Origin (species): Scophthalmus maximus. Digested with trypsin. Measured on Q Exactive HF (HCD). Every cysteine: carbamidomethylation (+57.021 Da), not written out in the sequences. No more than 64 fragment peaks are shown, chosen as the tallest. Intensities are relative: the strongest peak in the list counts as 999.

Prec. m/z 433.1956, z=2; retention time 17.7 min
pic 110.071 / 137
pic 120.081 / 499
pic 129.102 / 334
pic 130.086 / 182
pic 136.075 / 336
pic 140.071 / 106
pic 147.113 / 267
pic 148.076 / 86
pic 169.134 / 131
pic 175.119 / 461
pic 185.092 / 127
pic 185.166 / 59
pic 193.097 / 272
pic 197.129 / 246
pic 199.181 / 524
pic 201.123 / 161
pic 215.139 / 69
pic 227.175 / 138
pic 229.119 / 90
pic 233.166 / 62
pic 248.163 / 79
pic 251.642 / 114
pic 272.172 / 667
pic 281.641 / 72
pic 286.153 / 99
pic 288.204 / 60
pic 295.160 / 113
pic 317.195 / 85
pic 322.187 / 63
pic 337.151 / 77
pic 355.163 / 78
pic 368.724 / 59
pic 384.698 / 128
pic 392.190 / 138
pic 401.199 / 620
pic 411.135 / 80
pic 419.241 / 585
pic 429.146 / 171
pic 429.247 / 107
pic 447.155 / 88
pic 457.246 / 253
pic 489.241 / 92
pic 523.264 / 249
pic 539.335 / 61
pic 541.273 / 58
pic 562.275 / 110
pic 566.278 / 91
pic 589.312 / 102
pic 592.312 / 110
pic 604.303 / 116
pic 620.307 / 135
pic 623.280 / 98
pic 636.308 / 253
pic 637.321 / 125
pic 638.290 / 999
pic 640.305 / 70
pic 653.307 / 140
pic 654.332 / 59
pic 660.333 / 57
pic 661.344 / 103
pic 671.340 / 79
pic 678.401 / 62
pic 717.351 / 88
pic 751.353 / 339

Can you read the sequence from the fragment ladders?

The 2+ precursor ion, m/z 433.1956, has neutral mass 864.377 Da.

y ladder as read from the C-terminus, with water plus a proton (19.018) as the base:
y1 175.119: +156.101 = R
y2 272.172: +97.053 = P
y3 419.241: +147.069 = F
y4 566.278: +147.037 = M(+15.99)
y5 653.307: +87.029 = S
Last y ion to MH+: 212.08 = a gap consistent with D + P

Sequence with mass gaps: [212.08 Da]SM(+15.99)FPR.

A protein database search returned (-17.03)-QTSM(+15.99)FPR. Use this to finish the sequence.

The gap of 212.08 is (-17.03)-QT, calculated 212.080.
Its calculated mass is 864.380 Da, and the precursor gives 864.377.

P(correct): 99%
Fragment annotation:
mz,ion
120.081,imm(F)
175.119,y1
185.092,a2
272.172,y2
401.199,precursor-CH4SO++
419.241,y3
429.146,b4-H2O
447.155,b4
566.278,y4
589.312,y5-CH4SO
653.307,y5